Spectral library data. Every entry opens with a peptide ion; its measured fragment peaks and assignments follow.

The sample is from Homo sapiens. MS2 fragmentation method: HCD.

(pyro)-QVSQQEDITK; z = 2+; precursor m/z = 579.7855
120.048   119,
120.081   83,
129.102   622 "y1-H2O",
130.086   341 "y1-NH3",
147.113   549 "y1",
175.119   137,
181.061   285,
183.113   557 "a2",
185.165   112,
198.087   421 "internal SQ-H2O",
199.071   136,
201.123   109,
211.107   269 "b2",
216.098   834 "internal SQ",
229.154   561,
240.098   213 "internal QE-H2O",
248.160   1000 "y2",
258.108   96 "internal QE",
268.133   109,
280.128   109 "b3-H2O",
286.152   177,
297.155   219 "internal VSQ-H2O",
298.138   300 "b3",
309.119   85,
313.194   95,
315.166   131 "internal VSQ",
327.129   168,
332.127   83,
333.129   109,
341.217   97,
344.156   95 "internal SQQ",
350.137   113,
351.141   162,
355.125   116 "internal QED-H2O",
359.181   128,
361.243   377 "y3",
373.136   137 "internal QED",
376.190   143,
377.192   283,
408.189   145 "b4-H2O",
413.701   101,
422.214   299 "y7-H2O++",
426.198   152 "b4",
432.220   123,
439.698   99,
441.199   188,
442.704   245,
448.710   114,
466.223   130 "y8-NH3++",
476.271   676 "y4",
484.168   109,
515.289   110,
554.257   124 "b5",
569.266   144,
587.307   203 "y5-H2O",
605.314   744 "y5",
640.831   158,
690.365   112,
697.350   84,
715.363   382 "y6-H2O",
716.346   849 "y6-NH3",
733.372   819 "y6",
827.382   120,
844.403   420 "y7-NH3"
Match confidence: 0.99